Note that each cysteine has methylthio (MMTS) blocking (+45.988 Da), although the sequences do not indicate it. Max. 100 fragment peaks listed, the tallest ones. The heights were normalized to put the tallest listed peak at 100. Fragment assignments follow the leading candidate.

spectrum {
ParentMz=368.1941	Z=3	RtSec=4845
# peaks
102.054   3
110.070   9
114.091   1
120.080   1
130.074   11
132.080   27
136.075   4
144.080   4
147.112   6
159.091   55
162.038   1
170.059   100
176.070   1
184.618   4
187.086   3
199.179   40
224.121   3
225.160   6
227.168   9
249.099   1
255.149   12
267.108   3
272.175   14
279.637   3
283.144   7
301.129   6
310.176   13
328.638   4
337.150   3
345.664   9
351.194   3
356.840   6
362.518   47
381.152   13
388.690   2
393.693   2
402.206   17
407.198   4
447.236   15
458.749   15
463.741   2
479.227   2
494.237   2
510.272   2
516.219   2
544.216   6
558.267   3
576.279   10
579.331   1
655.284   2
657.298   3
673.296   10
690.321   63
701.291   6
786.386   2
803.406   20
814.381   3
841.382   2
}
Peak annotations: 147.112 = y1 +K; 310.176 = y2 +Y; 447.236 = y3 +H; 224.121 = y3++; 576.279 = y4 +E; 690.321 = y5 +N; 345.664 = y5++; 803.406 = y6 +I; 402.206 = y6++; 458.749 = y7++ +L; 558.267 = y4-H2O; 279.637 = y4-H2O++; 673.296 = y5-NH3; 337.150 = y5-NH3++; 786.386 = y6-NH3; 393.693 = y6-NH3++; 510.272 = b4-NH3; 388.690 = b6-NH3++; 272.175 = a2; 362.518 = precursor-NH3+++; 249.099 = internal-EH-H2O; 267.108 = internal-EH; 301.129 = internal-HY; 381.152 = internal-NEH; 494.237 = internal-INEH; 544.216 = internal-NEHY; 102.054 = imm(E); 110.070 = imm(H); 136.075 = imm(Y); 159.091 = imm(W)
Possible sequences:
* WLINEHYK: firm, 99%
Mods: none
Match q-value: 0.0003
Protein match: Metalloendopeptidase (HPBE_LOCUS16642, A0A183G4Z8)
Position in protein: 742-749
Taxon: Heligmosomoides polygyrus
Precursor neutral mass: 1101.560 Da
Residues whose order the peaks leave open: none

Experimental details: The material is from Heligmosomoides polygyrus bakeri. Conditions of this sample: material: excretory-secretory products; time: L4 stage (6 days post infection). Proteins were proteolysed with trypsin. Acquisition instrument: LTQ Orbitrap Elite.